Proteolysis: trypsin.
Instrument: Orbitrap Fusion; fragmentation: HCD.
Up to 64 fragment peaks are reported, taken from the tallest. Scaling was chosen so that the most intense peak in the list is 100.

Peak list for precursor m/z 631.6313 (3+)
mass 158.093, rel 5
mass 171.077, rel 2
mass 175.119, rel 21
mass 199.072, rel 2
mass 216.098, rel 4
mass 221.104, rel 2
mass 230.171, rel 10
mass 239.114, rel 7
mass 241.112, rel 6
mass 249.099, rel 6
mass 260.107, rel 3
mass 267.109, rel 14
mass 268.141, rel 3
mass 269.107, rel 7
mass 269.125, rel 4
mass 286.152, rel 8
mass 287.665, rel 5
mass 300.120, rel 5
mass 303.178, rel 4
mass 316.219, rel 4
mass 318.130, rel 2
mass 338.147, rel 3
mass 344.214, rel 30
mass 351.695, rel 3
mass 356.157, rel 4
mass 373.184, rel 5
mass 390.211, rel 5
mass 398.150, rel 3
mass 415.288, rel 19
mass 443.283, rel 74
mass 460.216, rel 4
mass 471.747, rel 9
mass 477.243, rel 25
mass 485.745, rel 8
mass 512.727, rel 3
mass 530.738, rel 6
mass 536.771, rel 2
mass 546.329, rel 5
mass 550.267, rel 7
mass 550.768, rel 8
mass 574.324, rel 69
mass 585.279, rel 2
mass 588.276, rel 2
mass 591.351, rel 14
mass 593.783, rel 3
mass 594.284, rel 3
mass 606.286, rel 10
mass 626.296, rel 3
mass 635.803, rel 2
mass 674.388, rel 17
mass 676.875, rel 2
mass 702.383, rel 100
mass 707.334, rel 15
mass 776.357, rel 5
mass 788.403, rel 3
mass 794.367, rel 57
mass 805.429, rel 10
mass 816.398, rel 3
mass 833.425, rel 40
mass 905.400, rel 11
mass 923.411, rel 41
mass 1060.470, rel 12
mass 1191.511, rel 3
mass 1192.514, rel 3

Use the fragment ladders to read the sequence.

The neutral mass is 1891.872 Da for the 3+ precursor at m/z 631.6313.

From the C-terminus, the y series, with water plus one proton (19.018) as its origin:
y1 175.119: +156.101 = R
y2 303.178: +128.059 = Q
y3 390.211: +87.033 = S
y4 477.243: +87.032 = S
y5 606.286: +129.043 = E
y6 707.334: +101.048 = T
y7 794.367: +87.033 = S
y8 923.411: +129.044 = E
y9 1060.470: +137.059 = H
y10 1191.511: +131.041 = M
Step from the final y ion to the whole peptide (MH+): 701.37 = a gap, left open

b series, N-terminal end first, starting from the mass of a proton (1.007):
b1 344.214: +343.207 = N with the terminal +229.16
b2 443.283: +99.069 = V
b3 574.324: +131.041 = M
b4 702.383: +128.059 = Q
b5 833.425: +131.042 = M

The peptide matched here is (tmt)-NVMQMHESTESSQR; its mass is calculated as 1891.872 Da.

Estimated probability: 0.99
Peak assignments:
mz,ion
175.12,y1
303.18,y2
390.21,y3
477.24,y4
606.29,y5
707.33,y6
794.37,y7
923.41,y8
1060.47,y9
530.74,y9^2
1191.51,y10
344.21,b1
443.28,b2
574.32,b3
702.38,b4
833.43,b5
485.75,b6^2
550.27,b7^2
593.78,b8^2
158.09,y1-17
286.15,y2-17
373.18,y3-17
460.22,y4-17
588.28,y5-18
776.36,y7-18
905.40,y8-18
816.40,b5-17
316.22,a1
415.29,a2
546.33,a3
674.39,a4
805.43,a5
216.10,int(SQ)
239.11,int(HE-28)
241.11,int(MH-28)
249.10,int(HE-18)
260.11,int(MQ)
267.11,int(HE)
269.11,int(MH)
300.12,int(EST-18)
318.13,int(EST)
398.15,int(MHE)
230.17,intact tag
550.77,b7^2 isotope
594.28,b8^2 isotope
1192.51,y10 isotope